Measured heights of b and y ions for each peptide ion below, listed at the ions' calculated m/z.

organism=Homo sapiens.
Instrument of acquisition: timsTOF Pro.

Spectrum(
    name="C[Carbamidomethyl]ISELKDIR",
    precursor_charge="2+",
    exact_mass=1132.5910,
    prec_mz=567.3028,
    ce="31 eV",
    moz=[274.122, 288.203, 361.154, 403.230, 531.325, 603.281, 644.409, 731.376, 773.452, 846.403, 860.484],
    rel=[21, 99, 42, 56, 23, 24, 69, 10, 49, 38, 100],
    ion=["b2", "y2", "b3", "y3", "y4", "b5", "y5", "b6", "y6", "b7", "y7"]
)

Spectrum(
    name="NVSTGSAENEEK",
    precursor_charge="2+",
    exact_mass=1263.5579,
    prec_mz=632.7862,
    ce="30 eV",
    moz=[519.241, 719.321, 806.353, 863.374, 964.422, 1051.454],
    rel=[24, 19, 42, 9, 22, 100],
    ion=["y4", "y6", "y7", "y8", "y9", "y10"]
)

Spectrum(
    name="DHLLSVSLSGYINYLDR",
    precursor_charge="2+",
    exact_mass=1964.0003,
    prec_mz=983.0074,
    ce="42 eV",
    moz=[366.177, 403.230, 479.261, 566.293, 665.362, 680.336, 752.394, 865.478, 952.510, 956.484, 1013.505, 1100.537, 1213.621, 1300.653, 1486.754, 1599.838],
    rel=[65, 100, 89, 32, 45, 91, 12, 59, 61, 32, 27, 28, 46, 28, 30, 38],
    ion=["b3", "y3", "b4", "y4", "b6", "y5", "b7", "b8", "b9", "y7", "y8", "y9", "y10", "y11", "y13", "y14"]
)

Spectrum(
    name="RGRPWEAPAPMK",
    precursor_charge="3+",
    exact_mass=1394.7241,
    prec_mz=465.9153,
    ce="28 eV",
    moz=[278.153, 370.231, 375.206, 391.706, 427.225, 446.243, 475.751, 511.270, 559.796, 625.317, 743.376, 853.443, 1021.533],
    rel=[63, 27, 52, 64, 81, 29, 21, 100, 54, 42, 36, 55, 39],
    ion=["y2", "b3", "y3", "b6++", "b7++", "y4", "b8++", "b9++", "b10++", "b11++", "y7", "b7", "b9"]
)

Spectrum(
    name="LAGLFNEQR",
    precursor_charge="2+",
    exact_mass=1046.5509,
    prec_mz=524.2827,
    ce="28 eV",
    moz=[242.150, 303.178, 432.220, 502.302, 546.263, 693.331, 806.416, 863.437, 934.474],
    rel=[54, 46, 42, 25, 52, 99, 23, 100, 49],
    ion=["b3", "y2", "y3", "b5", "y4", "y5", "y6", "y7", "y8"]
)

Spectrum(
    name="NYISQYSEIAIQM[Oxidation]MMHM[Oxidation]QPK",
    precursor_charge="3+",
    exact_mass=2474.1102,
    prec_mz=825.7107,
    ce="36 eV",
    moz=[244.166, 278.114, 372.224, 391.198, 478.230, 519.260, 533.221, 597.250, 606.288, 653.792, 656.318, 689.311, 745.853, 769.352, 787.359, 810.374, 853.890, 918.399, 935.422, 985.426, 999.451, 1042.967, 1065.435, 1098.510, 1099.509, 1169.547, 1193.493, 1306.578, 1377.615, 1490.699, 1619.741],
    rel=[38, 80, 8, 100, 23, 24, 12, 33, 21, 13, 14, 27, 15, 23, 11, 9, 19, 19, 26, 3, 18, 81, 13, 11, 25, 7, 15, 5, 15, 18, 3],
    ion=["y2", "b2", "y3", "b3", "b4", "y4", "y8++", "y9++", "b5", "y10++", "y5", "y11++", "y12++", "b6", "y6", "y13++", "y14++", "y7", "y15++", "b8", "y16++", "y17++", "y8", "b9", "y18++", "b10", "y9", "y10", "y11", "y12", "y13"]
)

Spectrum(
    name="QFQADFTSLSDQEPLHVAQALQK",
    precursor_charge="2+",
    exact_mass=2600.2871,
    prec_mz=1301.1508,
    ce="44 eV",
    moz=[475.230, 658.388, 737.325, 1104.652, 1361.754],
    rel=[35, 36, 74, 16, 100],
    ion=["b4", "y6", "b6", "y10", "y12"]
)

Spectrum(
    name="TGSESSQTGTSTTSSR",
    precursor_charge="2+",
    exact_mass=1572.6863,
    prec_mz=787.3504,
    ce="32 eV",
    moz=[349.183, 375.151, 551.278, 638.310, 677.274, 739.358, 778.321, 796.380, 897.427, 936.391, 1025.486, 1112.518, 1199.550, 1225.518],
    rel=[30, 91, 26, 77, 19, 33, 13, 78, 16, 49, 100, 57, 93, 17],
    ion=["y3", "b4", "y5", "y6", "b7", "y7", "b8", "y8", "y9", "b10", "y10", "y11", "y12", "b13"]
)

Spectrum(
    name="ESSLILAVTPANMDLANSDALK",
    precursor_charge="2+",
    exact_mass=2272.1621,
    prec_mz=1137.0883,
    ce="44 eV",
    moz=[417.198, 530.282, 533.293, 643.366, 647.336, 714.403, 718.373, 813.472, 831.457, 914.519, 946.484, 1011.572, 1359.657, 1460.705, 1559.773, 1630.811],
    rel=[46, 100, 49, 41, 42, 22, 55, 40, 11, 52, 79, 21, 62, 13, 40, 11],
    ion=["b4", "b5", "y5", "b6", "y6", "b7", "y7", "b8", "y8", "b9", "y9", "b10", "y13", "y14", "y15", "y16"]
)

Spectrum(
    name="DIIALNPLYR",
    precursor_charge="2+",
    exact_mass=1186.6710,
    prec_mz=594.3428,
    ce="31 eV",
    moz=[229.118, 342.202, 413.239, 451.266, 548.319, 662.362, 775.446, 846.483, 959.567],
    rel=[84, 38, 80, 18, 88, 61, 67, 100, 48],
    ion=["b2", "b3", "b4", "y3", "y4", "y5", "y6", "y7", "y8"]
)

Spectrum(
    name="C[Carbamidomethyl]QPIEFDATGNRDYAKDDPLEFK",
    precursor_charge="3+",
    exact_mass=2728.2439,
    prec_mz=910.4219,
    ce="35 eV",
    moz=[289.096, 633.361, 775.344, 920.447, 1221.085, 1340.637],
    rel=[32, 66, 16, 100, 51, 32],
    ion=["b2", "y5", "b6", "y16++", "y21++", "y11"]
)

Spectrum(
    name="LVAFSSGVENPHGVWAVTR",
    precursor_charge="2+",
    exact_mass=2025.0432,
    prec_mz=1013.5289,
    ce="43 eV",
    moz=[446.272, 605.329, 761.419, 788.441, 925.500, 1004.505, 1022.553, 1136.596, 1238.616, 1265.639, 1394.706, 1508.760, 1580.786],
    rel=[58, 17, 58, 87, 45, 42, 17, 91, 100, 45, 34, 98, 87],
    ion=["y4", "b6", "b8", "y7", "y8", "b10", "y9", "y10", "b12", "y11", "b14", "y14", "b15"]
)